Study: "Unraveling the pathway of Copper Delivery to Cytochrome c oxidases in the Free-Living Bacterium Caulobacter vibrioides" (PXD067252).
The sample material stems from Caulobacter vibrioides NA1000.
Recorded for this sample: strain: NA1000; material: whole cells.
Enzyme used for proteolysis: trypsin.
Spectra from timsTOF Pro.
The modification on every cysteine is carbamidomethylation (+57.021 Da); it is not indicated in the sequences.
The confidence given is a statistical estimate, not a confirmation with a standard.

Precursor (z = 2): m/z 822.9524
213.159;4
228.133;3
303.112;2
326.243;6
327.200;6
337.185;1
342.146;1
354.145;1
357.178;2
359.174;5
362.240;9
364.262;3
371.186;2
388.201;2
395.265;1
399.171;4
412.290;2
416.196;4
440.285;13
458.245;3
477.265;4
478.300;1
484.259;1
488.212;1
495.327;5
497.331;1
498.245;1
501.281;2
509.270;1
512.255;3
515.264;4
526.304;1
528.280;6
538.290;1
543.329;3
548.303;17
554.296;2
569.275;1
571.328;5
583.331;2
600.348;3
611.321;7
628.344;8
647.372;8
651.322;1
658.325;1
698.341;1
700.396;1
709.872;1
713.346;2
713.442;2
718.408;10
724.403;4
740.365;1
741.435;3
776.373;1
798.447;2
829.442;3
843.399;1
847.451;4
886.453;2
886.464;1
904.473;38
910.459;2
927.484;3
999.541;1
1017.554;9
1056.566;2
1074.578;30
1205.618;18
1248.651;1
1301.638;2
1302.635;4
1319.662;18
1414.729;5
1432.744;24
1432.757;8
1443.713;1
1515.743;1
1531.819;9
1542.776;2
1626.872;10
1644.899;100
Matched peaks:
362.240  y(3) +SKK
477.265  y(4) +D
548.303  y(5) +A
647.372  y(6) +V
718.408  y(7) +A
847.451  y(8) +E
904.473  y(9) +G
1017.554  y(10) +I
1074.578  y(11) +G
1205.618  y(12) +M
1319.662  y(13) +N
1432.744  y(14) +L
1531.819  y(15) +V
213.159  b(2) +IV
326.243  b(3) +L
440.285  b(4) +N
571.328  b(5) +M
628.344  b(6) +G
741.435  b(7) +I
798.447  b(8) +G
927.484  b(9) +E
700.396  y(7)-18
829.442  y(8)-18
886.464  y(9)-18
999.541  y(10)-18
1056.566  y(11)-18
1301.638  y(13)-18
1302.635  y(13)-17
651.322  y(13)-18(2+)
1414.729  y(14)-18
554.296  b(5)-17
611.321  b(6)-17
724.403  b(7)-17
910.459  b(9)-17
412.290  a(4)
543.329  a(5)
713.442  a(7)
1644.899  precursor
228.133  internal LN
303.112  internal NMG
327.200  internal VLN
357.178  internal GIGE
359.174  internal LNM
416.196  internal LNMG
458.245  internal VLNM
ID: IVLNMGIGEAVADSKK (near certain)
Elemental formula: C71H125N19O23S; Precursor mass error: -0.8 ppm; Explained intensity: 82%; Bond coverage: 13 of 15; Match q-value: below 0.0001; Source protein: Large ribosomal subunit protein uL5 (rplE, B8H4E6); Measured neutral mass: 1643.890 Da; Order not shown by the fragments: S14-K16